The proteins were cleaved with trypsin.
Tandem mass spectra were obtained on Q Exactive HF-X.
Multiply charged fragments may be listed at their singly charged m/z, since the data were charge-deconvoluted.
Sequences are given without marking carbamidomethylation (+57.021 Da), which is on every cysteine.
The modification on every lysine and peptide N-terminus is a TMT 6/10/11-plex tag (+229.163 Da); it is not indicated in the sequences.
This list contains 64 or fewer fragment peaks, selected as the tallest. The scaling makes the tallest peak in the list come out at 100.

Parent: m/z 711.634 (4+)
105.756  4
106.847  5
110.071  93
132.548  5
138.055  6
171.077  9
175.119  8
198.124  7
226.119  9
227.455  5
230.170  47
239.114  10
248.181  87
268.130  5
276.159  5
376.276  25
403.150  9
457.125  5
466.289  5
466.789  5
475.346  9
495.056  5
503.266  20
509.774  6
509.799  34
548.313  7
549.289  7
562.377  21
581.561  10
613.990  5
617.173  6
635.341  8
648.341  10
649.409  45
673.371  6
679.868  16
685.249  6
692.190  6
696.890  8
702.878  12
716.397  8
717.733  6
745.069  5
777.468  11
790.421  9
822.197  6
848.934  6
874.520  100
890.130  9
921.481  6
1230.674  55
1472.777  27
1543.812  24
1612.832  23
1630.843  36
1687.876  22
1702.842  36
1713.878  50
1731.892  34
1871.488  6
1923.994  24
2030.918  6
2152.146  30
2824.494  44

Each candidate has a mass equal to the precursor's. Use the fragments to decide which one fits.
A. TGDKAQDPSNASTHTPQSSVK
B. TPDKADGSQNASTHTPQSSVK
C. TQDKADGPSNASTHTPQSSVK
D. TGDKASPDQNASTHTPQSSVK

(D)
Matched b and y ions: 13 for A, 12 for B, 13 for C and 15 for D.

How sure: 0.99
Peaks accounted for: 376.276 is y1 | 475.346 is y2 | 562.377 is y3 | 649.409 is y4 | 777.468 is y5 | 874.520 is y6 | 503.266 is b3 | 466.289 is b5++ | 509.799 is b6++ | 1230.674 is b8 | 679.868 is b9++ | 1472.777 is b10 | 1543.812 is b11 | 1630.843 is b12 | 1731.892 is b13 | 1612.832 is b12-H2O | 1713.878 is b13-H2O | 198.124 is internal-PQ-CO | 226.119 is internal-PQ | 239.114 is internal-TH | 110.071 is imm. H | 230.170 is intact tag | 466.789 is b5++ 13C